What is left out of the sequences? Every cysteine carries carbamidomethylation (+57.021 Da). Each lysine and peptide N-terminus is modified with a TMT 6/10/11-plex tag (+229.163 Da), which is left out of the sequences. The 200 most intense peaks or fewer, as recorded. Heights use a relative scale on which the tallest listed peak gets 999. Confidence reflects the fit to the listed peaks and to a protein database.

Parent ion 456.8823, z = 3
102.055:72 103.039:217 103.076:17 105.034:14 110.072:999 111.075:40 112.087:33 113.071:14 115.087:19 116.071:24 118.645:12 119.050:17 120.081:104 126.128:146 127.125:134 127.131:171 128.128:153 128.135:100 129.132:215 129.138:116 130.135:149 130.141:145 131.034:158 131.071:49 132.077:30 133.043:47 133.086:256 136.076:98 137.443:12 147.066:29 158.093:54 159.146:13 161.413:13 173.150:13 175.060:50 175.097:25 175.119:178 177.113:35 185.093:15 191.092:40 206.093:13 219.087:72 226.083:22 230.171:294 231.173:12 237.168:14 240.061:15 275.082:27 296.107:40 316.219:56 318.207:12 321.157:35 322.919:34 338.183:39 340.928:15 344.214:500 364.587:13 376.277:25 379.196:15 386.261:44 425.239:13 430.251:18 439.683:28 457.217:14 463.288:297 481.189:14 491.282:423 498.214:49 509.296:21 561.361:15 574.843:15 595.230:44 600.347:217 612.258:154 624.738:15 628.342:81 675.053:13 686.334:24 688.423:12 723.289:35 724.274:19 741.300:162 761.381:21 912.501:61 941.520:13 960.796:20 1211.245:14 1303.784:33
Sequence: NFHENCYR
Conf.: confident, 99%
Mods: only the fixed ones | Mass error: +0.5 ppm | Matched intensity: 76% | Backbone bonds with an ion: 7 of 7 | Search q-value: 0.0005 | Source protein: Filamin-binding LIM protein 1 (FBLIM1, Q8WUP2) | Residues: 327-334 | Precursor neutral mass: 1367.625 Da
Fragment assignments: immonium H = 110.072, b1 = 344.214, b2 = 491.282, a2 = 463.288, cleaved tag = 230.171, a3 = 600.347, reporter = 129.132, y1 = 175.119, reporter = 127.131, y5 = 741.300, y4 = 612.258, reporter = 128.128, reporter = 130.135, reporter = 126.128, reporter = 130.141, reporter = 127.125, reporter = 129.138, immonium F = 120.081, reporter = 128.135, immonium Y = 136.076, b3 = 628.342, immonium E = 102.055, a1 = 316.219, y1-NH3 = 158.093, y3 = 498.214, immonium C(cam) = 133.043, y4-NH3 = 595.230, immonium H 13C = 111.075, y2 = 338.183, y5-H2O = 723.289, y2-NH3 = 321.157, immonium R-NH3 = 112.087, y6^2 = 439.683, internal NC = 275.082, y5-NH3 = 724.274, b4^2 = 379.196, y3-NH3 = 481.189, cleaved tag 13C = 231.173

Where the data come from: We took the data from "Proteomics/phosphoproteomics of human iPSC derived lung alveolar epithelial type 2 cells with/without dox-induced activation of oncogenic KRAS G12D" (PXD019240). The biological source of the sample is Homo sapiens. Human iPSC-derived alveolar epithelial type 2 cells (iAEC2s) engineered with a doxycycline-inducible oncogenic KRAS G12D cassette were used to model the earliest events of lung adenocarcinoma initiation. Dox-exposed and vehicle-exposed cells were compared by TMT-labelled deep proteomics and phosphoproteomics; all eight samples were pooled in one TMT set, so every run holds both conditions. Sample conditions: strain: iPSC line with NKX2-1 GFP and SFTPC tdTomato reporters; material: iPSC-derived alveolar epithelial type 2 cells; genotype: doxycycline-inducible KRAS G12D in AAVS1; extract: whole proteome; tmt mix: doxycycline vs vehicle. Protease used: trypsin. Analysis was carried out on Q Exactive HF-X. Processing: isotope clusters collapsed and converted to charge 1; other peaks left as measured.